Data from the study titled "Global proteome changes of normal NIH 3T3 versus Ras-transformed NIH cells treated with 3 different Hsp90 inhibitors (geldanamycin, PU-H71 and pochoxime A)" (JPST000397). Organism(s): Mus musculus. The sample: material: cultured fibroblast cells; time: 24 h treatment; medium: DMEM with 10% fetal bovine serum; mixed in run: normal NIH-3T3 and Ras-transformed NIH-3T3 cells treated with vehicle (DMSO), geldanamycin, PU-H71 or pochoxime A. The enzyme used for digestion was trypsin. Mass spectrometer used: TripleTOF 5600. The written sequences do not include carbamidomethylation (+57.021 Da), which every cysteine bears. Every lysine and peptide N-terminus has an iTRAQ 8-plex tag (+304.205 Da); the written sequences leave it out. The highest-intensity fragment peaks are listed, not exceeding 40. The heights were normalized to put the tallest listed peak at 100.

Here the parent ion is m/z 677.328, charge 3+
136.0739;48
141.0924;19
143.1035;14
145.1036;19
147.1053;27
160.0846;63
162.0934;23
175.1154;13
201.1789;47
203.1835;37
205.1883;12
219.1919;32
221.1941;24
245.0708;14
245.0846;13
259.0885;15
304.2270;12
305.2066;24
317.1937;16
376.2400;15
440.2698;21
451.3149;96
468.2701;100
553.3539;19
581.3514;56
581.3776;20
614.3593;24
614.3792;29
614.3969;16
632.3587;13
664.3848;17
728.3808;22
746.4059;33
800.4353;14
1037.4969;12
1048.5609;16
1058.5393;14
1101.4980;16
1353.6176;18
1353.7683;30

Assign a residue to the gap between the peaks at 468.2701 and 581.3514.
A gap of 113.0813 fits leucine or isoleucine (L/I), residue mass 113.0841.

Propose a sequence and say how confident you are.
{"YLM(+15.99)EEDEDAYK": 0.99}

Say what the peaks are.
  468.2701 b1
  451.3149 y1
  581.3514 b2
  136.0739 Y immonium
  614.3792 y2
  305.2066 whole tag
  728.3808 b3
  440.2698 a1
  553.3539 a2
  1101.4980 b6
  800.4353 y4
  1037.4969 b6-64

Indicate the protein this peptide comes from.
Large ribosomal subunit protein uL18 (Rpl5, P47962), residues 210 to 220.